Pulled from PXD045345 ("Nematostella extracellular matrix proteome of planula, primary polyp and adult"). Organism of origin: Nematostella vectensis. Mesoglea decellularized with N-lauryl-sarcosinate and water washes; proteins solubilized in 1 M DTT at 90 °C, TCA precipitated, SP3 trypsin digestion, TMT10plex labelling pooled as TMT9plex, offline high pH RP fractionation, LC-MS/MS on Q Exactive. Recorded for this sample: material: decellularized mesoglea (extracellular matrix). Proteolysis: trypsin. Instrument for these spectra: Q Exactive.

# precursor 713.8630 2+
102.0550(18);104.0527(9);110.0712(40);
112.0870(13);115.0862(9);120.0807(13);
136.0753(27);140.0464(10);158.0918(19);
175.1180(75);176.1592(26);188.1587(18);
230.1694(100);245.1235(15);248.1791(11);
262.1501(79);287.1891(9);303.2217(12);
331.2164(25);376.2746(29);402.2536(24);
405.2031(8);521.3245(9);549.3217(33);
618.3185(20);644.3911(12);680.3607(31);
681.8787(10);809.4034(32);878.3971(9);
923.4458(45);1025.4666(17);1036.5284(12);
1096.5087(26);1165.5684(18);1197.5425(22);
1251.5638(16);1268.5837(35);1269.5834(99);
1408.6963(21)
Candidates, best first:
1) [TMT6plex]-TAFMENLESR, probability 0.99
Molecular formula: C58[13C]4H100N15[15N]O20S
Calculated mass: 1425.7125 Da
Precursor mass error: -0.7 ppm
Cleavages seen: 9 of 9
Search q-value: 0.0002
Protein's organism: Nematostella vectensis
Residues whose order the peaks leave open: none
Assignments:
m/z 175.1180: y1
m/z 262.1501: y2
m/z 618.3185: y5
m/z 878.3971: y7
m/z 1025.4666: y8
m/z 1096.5087: y9
m/z 331.2164: b1
m/z 402.2536: b2
m/z 549.3217: b3
m/z 680.3607: b4
m/z 809.4034: b5
m/z 923.4458: b6
m/z 1036.5284: b7
m/z 1165.5684: b8
m/z 158.0918: y1-NH3
m/z 245.1235: y2-NH3
m/z 303.2217: a1
m/z 521.3245: a3
m/z 102.0550: imm. E
m/z 104.0527: imm. M
m/z 112.0870: imm. R-NH3
m/z 120.0807: imm. F
m/z 230.1694: whole tag